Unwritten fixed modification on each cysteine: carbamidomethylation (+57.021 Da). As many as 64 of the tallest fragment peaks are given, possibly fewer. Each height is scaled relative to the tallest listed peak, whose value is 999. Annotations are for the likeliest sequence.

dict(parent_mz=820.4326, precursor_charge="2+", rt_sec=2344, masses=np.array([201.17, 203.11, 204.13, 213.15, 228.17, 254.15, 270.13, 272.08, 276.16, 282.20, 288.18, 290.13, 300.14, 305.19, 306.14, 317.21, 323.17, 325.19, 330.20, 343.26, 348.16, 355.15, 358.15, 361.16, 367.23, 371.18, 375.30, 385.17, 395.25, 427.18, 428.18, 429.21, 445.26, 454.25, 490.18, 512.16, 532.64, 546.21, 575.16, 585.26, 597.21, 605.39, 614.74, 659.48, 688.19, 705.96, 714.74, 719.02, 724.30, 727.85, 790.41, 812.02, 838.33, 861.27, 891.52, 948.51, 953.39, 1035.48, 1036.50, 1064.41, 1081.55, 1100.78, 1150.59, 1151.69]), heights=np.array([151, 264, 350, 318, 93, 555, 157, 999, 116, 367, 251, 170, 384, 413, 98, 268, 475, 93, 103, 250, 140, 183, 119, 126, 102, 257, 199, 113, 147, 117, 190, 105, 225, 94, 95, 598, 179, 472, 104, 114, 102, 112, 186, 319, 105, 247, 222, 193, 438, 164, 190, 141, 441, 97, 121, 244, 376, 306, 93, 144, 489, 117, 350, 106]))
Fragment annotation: 355.15 y3 +HAK, 585.26 y5 +TE, 861.27 y7 +YL, 659.48 y11(2+), 727.85 y12(2+) +H, 323.17 b3 +NAH, 201.17 y2-17, 305.19 b3-18
Best hit: NAHPLFVYLTEHAK
ID confidence: very likely
Mods: none | Theoretical neutral mass: 1638.8518 Da | Share of listed intensity explained: 13% | Bond coverage: 5 of 13 | Order not fixed by the main ion series: N1-A2, P4-V7, Y8-L9, T10-E11, H12-K14

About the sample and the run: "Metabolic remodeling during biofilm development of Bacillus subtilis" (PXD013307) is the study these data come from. The sample is from Bacillus subtilis subsp. subtilis NCIB 3610 = ATCC 6051 = DSM 10. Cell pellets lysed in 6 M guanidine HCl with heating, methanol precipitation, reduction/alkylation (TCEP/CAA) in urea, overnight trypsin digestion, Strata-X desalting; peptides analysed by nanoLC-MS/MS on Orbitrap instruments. Sample conditions: strain: NCIB 3610; material: pellicle biofilm cells; time: 28 h. The enzyme used for digestion was trypsin. Tandem mass spectra were obtained by HCD. Fragment tolerance: 0.5 m/z.